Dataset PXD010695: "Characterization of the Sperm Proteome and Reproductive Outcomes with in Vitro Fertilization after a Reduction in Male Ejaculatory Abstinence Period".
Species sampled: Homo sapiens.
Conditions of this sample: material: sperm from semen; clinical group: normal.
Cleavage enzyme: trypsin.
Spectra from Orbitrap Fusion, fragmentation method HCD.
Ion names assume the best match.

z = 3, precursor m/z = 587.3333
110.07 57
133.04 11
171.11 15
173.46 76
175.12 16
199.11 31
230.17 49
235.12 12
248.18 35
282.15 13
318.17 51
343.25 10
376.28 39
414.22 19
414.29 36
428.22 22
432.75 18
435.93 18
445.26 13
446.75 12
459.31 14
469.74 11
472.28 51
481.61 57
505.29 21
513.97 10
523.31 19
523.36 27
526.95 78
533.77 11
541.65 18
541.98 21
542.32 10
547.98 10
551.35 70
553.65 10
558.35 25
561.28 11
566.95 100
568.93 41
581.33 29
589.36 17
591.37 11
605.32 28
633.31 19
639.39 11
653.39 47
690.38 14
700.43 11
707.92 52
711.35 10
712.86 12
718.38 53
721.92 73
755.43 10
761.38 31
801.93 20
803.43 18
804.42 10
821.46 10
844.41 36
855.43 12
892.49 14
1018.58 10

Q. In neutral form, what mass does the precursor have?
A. In daltons, 1758.978, from (m/z − 1.00728) × 3.

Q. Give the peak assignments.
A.
mz,ion
110.07,imm. H
230.17,intact tag
318.17,y3
343.25,b1
414.29,b2
523.36,a3
551.35,b3
581.33,p-H2O(3+)
589.36,b7(2+)
605.32,y9(2+)
653.39,b8(2+)
721.92,b9(2+)
755.43,internal PGDK(+229.16)Q
892.49,internal PGDK(+229.16)QH

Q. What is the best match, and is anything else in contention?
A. {"(+229.16)-IAHPGDK(+229.16)QHPTT": "99%"}
Apparently also in the isolation window: (+229.16)-NTIC(+57.02)HM(+15.99)QQGIC(+57.02)R, charge 3, m/z 588.28; its peaks: y1 175.12, b2 445.26, b3 558.35, y5 633.31, b4 718.38, y6 761.38, b5 855.43